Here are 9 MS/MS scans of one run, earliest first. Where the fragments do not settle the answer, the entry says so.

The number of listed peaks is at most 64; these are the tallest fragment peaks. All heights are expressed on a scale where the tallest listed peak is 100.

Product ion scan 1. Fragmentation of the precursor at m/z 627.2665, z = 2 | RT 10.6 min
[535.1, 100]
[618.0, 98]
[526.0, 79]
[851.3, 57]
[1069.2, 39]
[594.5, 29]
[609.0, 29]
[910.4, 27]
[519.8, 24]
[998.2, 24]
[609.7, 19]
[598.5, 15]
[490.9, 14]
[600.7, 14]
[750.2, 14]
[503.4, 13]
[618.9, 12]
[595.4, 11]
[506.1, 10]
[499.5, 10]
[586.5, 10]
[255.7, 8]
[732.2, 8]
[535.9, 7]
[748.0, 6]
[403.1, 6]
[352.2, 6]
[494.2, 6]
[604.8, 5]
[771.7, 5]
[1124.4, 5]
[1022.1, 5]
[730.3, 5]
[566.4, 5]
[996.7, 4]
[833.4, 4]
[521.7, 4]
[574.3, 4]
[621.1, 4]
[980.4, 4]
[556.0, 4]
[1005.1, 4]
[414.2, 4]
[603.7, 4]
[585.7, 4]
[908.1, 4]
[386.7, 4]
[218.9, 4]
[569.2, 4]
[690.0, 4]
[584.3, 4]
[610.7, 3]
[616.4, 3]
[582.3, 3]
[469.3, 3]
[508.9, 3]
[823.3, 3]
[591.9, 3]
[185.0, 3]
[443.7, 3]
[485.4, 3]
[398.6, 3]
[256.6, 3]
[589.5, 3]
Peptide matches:
1. AIAM(+15.99)TT(+27.99)DC(+57.02)NGR | fairly confident
Modifications: oxidation on M4, formylation on T6 and carbamidomethylation on C8; Molecular formula: C47H80N16O20S2; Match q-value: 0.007; Protein's organism: Trichococcus patagoniensis
Fragment annotation:
- 185.0: b2
- 403.1: b4
- 499.5: y8(2+)
- 506.1: y4
- 526.0: y9-H2O(2+)
- 535.1: y9(2+)
- 618.0: prec-H2O(2+)
- 621.1: y5
- 732.2: y6-H2O
- 750.2: y6
- 851.3: y7
- 908.1: b8
- 998.2: y8
- 1069.2: y9

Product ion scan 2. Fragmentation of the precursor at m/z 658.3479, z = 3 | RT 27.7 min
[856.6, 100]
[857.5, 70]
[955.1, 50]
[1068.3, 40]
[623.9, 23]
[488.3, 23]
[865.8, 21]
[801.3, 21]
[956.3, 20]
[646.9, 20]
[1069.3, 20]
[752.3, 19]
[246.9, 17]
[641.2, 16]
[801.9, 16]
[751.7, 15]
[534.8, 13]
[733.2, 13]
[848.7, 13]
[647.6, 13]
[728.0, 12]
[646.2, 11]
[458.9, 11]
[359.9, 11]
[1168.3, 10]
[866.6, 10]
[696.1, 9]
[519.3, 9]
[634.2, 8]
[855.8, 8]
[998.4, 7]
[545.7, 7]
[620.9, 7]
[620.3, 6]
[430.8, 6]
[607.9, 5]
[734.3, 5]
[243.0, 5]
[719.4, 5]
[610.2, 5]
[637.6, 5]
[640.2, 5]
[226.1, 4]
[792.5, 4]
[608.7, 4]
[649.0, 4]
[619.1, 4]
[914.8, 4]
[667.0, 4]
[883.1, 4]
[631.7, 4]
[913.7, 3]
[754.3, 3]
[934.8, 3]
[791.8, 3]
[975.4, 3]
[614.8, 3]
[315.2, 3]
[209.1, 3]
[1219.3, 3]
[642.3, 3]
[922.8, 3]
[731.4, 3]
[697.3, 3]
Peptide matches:
1. NKT(+27.99)VGIIEDNKVDQIMK | fairly confident
Modifications: formylation on T3; Molecular formula: C84H145N23O29S; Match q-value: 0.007; Protein's organism: Trichococcus patagoniensis
Fragment annotation:
- 226.1: b2-NH3
- 243.0: b2
- 488.3: y8(2+)
- 519.3: y4
- 534.8: y14(3+)
- 610.2: y10(2+)
- 620.9: b11(2+)
- 634.2: y5
- 641.2: b6
- 642.3: b6 13C
- 667.0: y11(2+)
- 728.0: b13(2+)
- 733.2: y6
- 734.3: y6 13C
- 752.3: y13(2+)
- 754.3: b7
- 791.8: b14(2+)
- 801.3: y14(2+)
- 848.7: b15(2+)
- 865.8: y15(2+)
- 975.4: y8
- 998.4: b9

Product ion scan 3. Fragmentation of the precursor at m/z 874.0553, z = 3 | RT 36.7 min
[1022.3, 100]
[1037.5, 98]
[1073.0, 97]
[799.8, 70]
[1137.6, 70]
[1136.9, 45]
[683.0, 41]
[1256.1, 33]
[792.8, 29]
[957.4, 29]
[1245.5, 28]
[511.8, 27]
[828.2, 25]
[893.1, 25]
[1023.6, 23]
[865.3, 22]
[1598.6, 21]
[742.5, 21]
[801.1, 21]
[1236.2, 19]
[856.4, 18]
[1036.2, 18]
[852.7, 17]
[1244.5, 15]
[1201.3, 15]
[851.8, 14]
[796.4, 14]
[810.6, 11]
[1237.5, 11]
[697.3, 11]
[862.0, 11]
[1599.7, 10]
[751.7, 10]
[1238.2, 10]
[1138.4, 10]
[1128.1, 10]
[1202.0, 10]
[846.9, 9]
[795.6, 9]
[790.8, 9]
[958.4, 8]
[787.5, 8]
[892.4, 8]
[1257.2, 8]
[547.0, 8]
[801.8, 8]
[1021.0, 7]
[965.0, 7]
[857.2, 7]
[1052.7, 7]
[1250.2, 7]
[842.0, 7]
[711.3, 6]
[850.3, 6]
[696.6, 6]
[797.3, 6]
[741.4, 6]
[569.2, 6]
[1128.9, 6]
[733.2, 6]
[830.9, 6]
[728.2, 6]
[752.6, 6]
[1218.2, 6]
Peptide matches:
1. MSEQAC(+57.02)EEAGYKVDPEVS(+27.99)M(+15.99)IFR | fairly confident
Modifications: carbamidomethylation on C6, formylation on S18 and oxidation on M19; Molecular formula: C110H170N28O40S3; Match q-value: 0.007; Protein's organism: Trichococcus patagoniensis
Fragment annotation:
- 511.8: y8(2+)
- 547.0: b5
- 569.2: y9(2+)
- 683.0: y11(2+)
- 697.3: y5
- 733.2: b13-H2O(2+)
- 742.5: b13(2+)
- 790.8: b14-H2O(2+)
- 792.8: y13(2+)
- 796.4: y6
- 797.3: y6 13C
- 799.8: b14(2+)
- 828.2: y14(2+)
- 893.1: y15(2+)
- 957.4: y16(2+)
- 965.0: b8
- 1022.3: y8
- 1036.2: b9
- 1037.5: y17(2+)
- 1073.0: y18(2+)
- 1136.9: y19(2+)
- 1201.3: y20(2+)
- 1238.2: b11-H2O
- 1245.5: y21(2+)
- 1256.1: b11
- 1257.2: b11 13C
- 1598.6: b14
- 1599.7: b14 13C

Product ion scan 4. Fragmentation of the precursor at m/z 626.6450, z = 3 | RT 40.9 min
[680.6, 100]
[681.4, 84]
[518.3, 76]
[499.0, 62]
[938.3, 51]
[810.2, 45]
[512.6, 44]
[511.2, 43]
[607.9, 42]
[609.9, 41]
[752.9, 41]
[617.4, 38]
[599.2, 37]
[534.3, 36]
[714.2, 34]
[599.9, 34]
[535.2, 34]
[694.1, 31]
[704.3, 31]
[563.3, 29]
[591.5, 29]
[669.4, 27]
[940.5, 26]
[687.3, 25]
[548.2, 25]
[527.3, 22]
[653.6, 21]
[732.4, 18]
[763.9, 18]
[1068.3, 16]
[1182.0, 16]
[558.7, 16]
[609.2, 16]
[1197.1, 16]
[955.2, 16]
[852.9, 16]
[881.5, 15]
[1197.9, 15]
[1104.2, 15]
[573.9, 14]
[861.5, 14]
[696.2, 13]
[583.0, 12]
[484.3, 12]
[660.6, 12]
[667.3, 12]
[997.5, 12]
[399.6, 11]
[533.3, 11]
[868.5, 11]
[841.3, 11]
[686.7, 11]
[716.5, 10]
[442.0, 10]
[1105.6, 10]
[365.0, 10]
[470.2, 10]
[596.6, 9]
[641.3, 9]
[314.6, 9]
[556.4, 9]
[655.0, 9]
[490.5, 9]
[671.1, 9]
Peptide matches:
1. M(+15.99)LIAELPGVGAEYPMS(+27.99)R | fairly confident
Modifications: oxidation on M1 and formylation on S16; Molecular formula: C82H132N20O26S2; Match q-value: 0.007; Protein's organism: Trichococcus patagoniensis
Fragment annotation:
- 499.0: b10(2+)
- 518.3: y4
- 548.2: y10(2+)
- 596.6: y11(2+)
- 599.2: b12(2+)
- 669.4: b6-H2O
- 680.6: b13(2+)
- 687.3: b6
- 752.9: y14(2+)
- 810.2: y6
- 841.3: b8
- 881.5: y7
- 938.3: y8
- 940.5: b9
- 997.5: b10

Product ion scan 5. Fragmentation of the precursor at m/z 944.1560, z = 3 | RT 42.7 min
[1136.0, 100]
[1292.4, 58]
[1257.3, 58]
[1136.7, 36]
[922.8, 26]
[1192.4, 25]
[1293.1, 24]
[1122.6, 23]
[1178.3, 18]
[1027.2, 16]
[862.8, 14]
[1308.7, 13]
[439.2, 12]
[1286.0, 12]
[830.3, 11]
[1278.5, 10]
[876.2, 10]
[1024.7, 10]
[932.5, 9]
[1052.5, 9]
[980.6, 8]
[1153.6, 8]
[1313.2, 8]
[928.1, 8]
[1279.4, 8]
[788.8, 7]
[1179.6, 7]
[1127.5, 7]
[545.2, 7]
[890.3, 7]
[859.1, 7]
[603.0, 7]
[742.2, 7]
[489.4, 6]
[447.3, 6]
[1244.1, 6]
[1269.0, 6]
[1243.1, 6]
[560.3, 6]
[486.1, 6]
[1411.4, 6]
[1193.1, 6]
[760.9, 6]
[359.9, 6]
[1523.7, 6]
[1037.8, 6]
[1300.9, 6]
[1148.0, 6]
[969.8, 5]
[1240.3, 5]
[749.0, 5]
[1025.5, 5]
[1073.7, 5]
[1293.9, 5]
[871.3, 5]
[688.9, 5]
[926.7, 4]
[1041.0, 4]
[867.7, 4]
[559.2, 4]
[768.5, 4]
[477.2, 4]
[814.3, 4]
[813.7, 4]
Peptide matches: none found

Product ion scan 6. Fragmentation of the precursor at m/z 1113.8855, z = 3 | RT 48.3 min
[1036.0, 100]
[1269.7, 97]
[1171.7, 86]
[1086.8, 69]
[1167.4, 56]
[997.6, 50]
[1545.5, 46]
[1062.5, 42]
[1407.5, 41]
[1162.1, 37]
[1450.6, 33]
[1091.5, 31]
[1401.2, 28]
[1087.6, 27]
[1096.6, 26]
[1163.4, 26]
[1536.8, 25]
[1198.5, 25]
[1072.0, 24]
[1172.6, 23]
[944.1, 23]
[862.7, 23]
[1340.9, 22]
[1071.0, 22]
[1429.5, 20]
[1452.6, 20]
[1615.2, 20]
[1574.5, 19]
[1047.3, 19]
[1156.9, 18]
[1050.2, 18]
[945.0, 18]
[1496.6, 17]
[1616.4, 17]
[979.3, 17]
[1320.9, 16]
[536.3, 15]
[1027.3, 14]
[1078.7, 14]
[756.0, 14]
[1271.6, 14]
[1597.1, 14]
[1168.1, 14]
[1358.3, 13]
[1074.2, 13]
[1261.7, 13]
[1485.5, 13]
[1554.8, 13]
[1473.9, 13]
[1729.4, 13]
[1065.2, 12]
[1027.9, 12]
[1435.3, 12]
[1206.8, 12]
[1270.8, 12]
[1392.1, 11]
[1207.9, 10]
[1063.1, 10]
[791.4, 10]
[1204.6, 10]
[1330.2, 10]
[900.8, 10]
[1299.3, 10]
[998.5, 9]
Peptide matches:
1. VLINSPSSQAGIGDLYNNNIASLT(+27.99)LGC(+57.02)GSYGR | doubtful
2. VLINSPSSQAGIGDLYNNNIAS(+27.99)LTLGC(+57.02)GSYGR | doubtful
The peaks do not settle the modification site.
Fragment annotation for the leading candidate:
- 997.6: b10
- 1027.3: b20-H2O(2+)
- 1036.0: b20(2+)
- 1062.5: b21-H2O(2+)
- 1072.0: b21(2+)
- 1086.8: y20(2+)
- 1167.4: b12
- 1171.7: b23(2+)
- 1198.5: y11
- 1269.7: y12
- 1270.8: y12 13C
- 1271.6: y24(2+)
- 1401.2: b27(2+)
- 1407.5: y27(2+)
- 1450.6: y28(2+)
- 1496.6: y14
- 1554.8: b30(2+)
- 1574.5: b31-H2O(2+)

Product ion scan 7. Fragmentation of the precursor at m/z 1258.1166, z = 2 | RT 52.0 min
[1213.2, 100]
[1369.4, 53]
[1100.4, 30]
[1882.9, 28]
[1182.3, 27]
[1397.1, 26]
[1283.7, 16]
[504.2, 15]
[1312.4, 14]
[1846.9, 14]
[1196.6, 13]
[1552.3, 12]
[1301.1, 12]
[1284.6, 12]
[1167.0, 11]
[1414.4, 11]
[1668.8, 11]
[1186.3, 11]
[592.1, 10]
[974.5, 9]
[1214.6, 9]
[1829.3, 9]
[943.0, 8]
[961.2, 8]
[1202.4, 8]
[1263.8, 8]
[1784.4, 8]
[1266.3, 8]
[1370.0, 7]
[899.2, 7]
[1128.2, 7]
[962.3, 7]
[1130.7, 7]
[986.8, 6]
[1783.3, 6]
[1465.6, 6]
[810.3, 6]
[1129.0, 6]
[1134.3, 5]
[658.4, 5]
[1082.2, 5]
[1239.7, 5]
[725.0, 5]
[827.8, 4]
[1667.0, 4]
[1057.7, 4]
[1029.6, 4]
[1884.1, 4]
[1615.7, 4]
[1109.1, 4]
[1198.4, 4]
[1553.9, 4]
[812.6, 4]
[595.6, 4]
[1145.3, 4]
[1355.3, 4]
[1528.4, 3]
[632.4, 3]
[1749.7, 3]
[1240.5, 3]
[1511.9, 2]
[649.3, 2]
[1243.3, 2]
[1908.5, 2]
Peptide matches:
1. STSNEIVDDALGVINSSYGMGSAVK with an M+1 precursor | confident
Modifications: none; Molecular formula: C105H172N28O41S; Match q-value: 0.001; Protein's organism: Trichococcus patagoniensis
Fragment annotation:
- 592.1: y6
- 649.3: y7
- 899.2: y9
- 943.0: b9-H2O
- 961.2: b9
- 1082.2: y11-H2O
- 1100.4: y11
- 1128.2: b11-NH3
- 1129.0: b11-NH3 13C
- 1145.3: b11
- 1202.4: b12
- 1213.2: y12
- 1312.4: y13
- 1369.4: y14
- 1414.4: b14
- 1465.6: y15-NH3
- 1528.4: b15
- 1615.7: b16
- 1668.8: y17
- 1882.9: y19
- 1884.1: y19 13C

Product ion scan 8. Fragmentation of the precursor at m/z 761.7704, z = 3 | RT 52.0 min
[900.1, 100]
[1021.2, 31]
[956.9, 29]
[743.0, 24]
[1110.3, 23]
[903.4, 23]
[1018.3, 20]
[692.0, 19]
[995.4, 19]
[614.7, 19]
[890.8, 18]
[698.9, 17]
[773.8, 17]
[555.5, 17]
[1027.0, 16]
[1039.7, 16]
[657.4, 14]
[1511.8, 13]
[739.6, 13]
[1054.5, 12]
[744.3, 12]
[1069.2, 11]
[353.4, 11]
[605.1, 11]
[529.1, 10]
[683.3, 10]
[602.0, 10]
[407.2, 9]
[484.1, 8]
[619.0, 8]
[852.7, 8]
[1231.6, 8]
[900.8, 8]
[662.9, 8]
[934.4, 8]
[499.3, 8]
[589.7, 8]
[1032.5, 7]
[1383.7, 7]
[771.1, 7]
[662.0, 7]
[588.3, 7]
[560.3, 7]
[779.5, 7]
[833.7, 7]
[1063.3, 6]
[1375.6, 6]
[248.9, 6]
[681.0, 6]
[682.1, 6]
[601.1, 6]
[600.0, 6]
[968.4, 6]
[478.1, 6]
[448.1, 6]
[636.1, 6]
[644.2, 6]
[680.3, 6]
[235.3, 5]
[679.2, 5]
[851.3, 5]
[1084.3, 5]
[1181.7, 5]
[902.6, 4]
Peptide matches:
1. LEKIPYGVIAVAAGEGVHALFK with an M+1 precursor | confident
Modifications: none; Molecular formula: C108H172N26O28; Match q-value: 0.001; Protein's organism: Trichococcus patagoniensis
Fragment annotation:
- 407.2: y3
- 478.1: y4
- 484.1: b4
- 619.0: b12-H2O(2+) or b12-NH3(2+)
- 692.0: y14(2+) or b14(2+)
- 744.3: b6
- 771.1: y7
- 851.3: y17(2+)
- 890.8: y18-H2O(2+)
- 900.1: y18(2+) or y8
- 903.4: b18(2+)
- 956.9: y19(2+)
- 995.4: b9-H2O or b20(2+)
- 1084.3: b10
- 1511.8: b15

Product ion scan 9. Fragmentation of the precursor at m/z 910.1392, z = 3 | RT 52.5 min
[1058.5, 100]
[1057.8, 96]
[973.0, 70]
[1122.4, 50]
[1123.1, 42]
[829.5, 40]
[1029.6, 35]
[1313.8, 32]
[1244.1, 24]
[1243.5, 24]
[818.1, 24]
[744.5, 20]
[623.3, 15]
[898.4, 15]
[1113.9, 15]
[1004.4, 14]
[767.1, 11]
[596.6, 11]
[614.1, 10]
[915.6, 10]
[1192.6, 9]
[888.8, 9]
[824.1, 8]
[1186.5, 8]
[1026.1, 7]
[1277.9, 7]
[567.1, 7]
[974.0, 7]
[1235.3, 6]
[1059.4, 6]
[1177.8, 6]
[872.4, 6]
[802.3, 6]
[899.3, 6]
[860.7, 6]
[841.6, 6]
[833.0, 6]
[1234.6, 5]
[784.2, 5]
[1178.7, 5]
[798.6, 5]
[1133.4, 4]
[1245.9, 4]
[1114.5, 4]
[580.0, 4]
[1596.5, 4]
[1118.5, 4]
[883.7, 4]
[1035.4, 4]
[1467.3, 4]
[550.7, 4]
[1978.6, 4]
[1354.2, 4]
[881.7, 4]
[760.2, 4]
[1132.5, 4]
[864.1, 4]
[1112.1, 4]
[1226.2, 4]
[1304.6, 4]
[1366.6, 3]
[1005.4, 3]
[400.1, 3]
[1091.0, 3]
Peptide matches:
1. IENQEGLDNIDEILKVS(+27.99)QGLM(+15.99)VAR | tentative
Fragment annotation:
- 614.1: b5
- 623.3: y11(2+)
- 744.5: y13(2+)
- 784.2: b7
- 802.3: y14(2+)
- 829.5: y22(3+)
- 915.6: y16(2+)
- 973.0: y17(2+)
- 1004.4: y9
- 1005.4: y9 13C
- 1029.6: y18(2+)
- 1058.5: y19(2+)
- 1113.9: y20-H2O(2+)
- 1122.4: y20(2+)
- 1132.5: y10
- 1177.8: y21-H2O(2+)
- 1186.5: y21(2+)
- 1192.6: b21(2+)
- 1234.6: y22-H2O(2+)
- 1244.1: y22(2+)
- 1277.9: b23(2+)

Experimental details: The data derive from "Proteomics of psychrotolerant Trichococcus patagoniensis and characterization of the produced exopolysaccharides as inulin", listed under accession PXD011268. The specimen is from Trichococcus patagoniensis. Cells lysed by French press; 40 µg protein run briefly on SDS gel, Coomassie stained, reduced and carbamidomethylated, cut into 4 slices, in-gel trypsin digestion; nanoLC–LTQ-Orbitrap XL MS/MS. Sample conditions: strain: DSM 18806T; material: cells; treatment: growth at 30 °C; extract: French press lysate, in-gel tryptic digest; fraction: gel slice a. Protease used: trypsin. These are CID spectra. MS2 resolution: low (0.5 m/z tolerance).